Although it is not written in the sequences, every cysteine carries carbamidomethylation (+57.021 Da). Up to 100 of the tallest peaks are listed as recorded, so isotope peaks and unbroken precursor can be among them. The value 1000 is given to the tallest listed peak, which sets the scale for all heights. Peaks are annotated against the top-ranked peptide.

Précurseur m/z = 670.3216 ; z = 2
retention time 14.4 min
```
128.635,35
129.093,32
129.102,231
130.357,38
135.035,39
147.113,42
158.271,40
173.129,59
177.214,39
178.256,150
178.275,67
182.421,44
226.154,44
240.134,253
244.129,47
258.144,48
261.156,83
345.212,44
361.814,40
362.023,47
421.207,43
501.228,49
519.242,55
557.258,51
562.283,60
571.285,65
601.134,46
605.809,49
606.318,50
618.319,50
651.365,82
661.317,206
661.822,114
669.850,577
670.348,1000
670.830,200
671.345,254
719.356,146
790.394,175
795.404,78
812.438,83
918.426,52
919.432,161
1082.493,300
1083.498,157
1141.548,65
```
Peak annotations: [(1082.493, "y9"), (240.134, "b2-H2O"), (129.102, "y1-H2O"), (661.317, "parent-H2O++"), (790.394, "y7"), (919.432, "y8"), (1083.498, "y9 13C"), (719.356, "y6"), (661.822, "parent-H2O++ 13C"), (261.156, "y2"), (519.242, "y4"), (618.319, "y5"), (605.809, "y10++"), (501.228, "y4-H2O"), (258.144, "b2"), (244.129, "y2-NH3"), (421.207, "b3"), (147.113, "y1")]
Ranking:
1) EKYEATVEENK (very strong, 99%)
Calculated mass: 1338.6303 Da
Intensity explained: 40%
Cleavages seen: 9 of 10
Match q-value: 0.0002
From protein: c-Myc-binding protein (Mycbp, Q9EQS3)
Protein positions: 74-84
Order not fixed by the main ion series: none

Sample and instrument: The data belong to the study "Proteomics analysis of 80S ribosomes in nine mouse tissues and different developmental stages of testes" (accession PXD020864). Sample species: Mus musculus. Conditions of this sample: material: testis; time: 4 weeks postnatal; extract: 80S ribosome (monosome) proteins. The proteins underwent trypsin digestion. The instrument in this experiment was Orbitrap Fusion Lumos; ions were fragmented by HCD.